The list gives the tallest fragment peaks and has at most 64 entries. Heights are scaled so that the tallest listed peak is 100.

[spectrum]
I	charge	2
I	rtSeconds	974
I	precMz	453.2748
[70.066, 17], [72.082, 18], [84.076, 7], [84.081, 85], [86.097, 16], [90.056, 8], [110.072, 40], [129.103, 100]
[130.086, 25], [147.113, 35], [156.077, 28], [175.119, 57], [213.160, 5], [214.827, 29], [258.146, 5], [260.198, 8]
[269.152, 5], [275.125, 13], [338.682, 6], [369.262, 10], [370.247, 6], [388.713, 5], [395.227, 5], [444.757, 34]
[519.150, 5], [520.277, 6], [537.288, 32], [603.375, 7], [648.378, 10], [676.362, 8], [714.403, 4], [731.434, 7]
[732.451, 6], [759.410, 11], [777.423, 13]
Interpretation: VLRPHQR
How sure: very likely
Mods: none
Theoretical neutral mass: 904.5355 Da
Mass error: -0.5 ppm
Share of listed intensity explained: 35%
Cleavages seen: 4 of 6
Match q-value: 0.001
Measured neutral mass: 904.535 Da
Peak labels:
y1: 175.119
imm(H): 110.072
y4: 537.288
imm(V): 72.082
imm(P): 70.066
imm(L/I): 86.097
b3: 369.262
y5-NH3: 676.362
b5: 603.375
b6: 731.434
y5-NH3^2+: 338.682
b2: 213.160
y4^2+: 269.152
y6-NH3^2+: 395.227
b6-NH3: 714.403

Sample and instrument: The sample was taken from Mus musculus. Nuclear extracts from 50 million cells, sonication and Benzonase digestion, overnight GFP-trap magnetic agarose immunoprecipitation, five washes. The sample: material: nuclear extract; extract: GFP-trap immunoprecipitate. Digestion enzyme: trypsin. Setup: Q Exactive HF-X, HCD.